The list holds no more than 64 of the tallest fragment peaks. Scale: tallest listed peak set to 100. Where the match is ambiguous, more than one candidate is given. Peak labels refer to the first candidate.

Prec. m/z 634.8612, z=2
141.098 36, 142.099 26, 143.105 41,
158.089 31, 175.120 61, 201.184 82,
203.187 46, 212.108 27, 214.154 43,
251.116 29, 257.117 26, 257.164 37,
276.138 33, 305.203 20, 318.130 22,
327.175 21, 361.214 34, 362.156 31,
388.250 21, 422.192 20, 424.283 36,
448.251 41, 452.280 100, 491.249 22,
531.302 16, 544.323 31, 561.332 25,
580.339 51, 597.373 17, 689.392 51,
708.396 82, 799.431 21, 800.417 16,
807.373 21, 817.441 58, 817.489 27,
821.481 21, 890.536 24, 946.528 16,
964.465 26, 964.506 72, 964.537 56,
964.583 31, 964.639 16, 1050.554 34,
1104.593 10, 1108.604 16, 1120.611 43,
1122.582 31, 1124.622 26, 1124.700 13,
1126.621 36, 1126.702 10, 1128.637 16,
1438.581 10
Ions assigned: 158.089 (y1-NH3), 175.120 (y1), 257.164 (y2-NH3), 361.214 (y3), 424.283 (a1), 448.251 (y4), 452.280 (b1), 561.332 (y5), 580.339 (b2), 689.392 (y6), 708.396 (b3), 799.431 (y7-H2O), 800.417 (y7-NH3), 817.441 (y7), 821.481 (b4)
Suggested sequence: (itraq8)-FQQISSVR 99%
Mods: an iTRAQ 8-plex tag on the N-terminus; Calculated monoisotopic mass: 1267.7191 Da; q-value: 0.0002; Order taken from the database: S6-V7

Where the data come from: Source organism: Rattus norvegicus. The study looks for brain proteins altered in sepsis-associated encephalopathy in a rat model. Rats got cecal ligation and puncture (CLP) or sham surgery, whole brains were taken 24 h later, and pooled brain lysates from both groups were compared by isobaric-labelled quantitative proteomics. Sample conditions: strain: Sprague-Dawley; material: whole brain tissue; time: 24 h after surgery; mixed groups: cecal ligation and puncture sepsis and sham surgery. Enzymatic digestion was performed using trypsin. Spectra from TripleTOF 5600.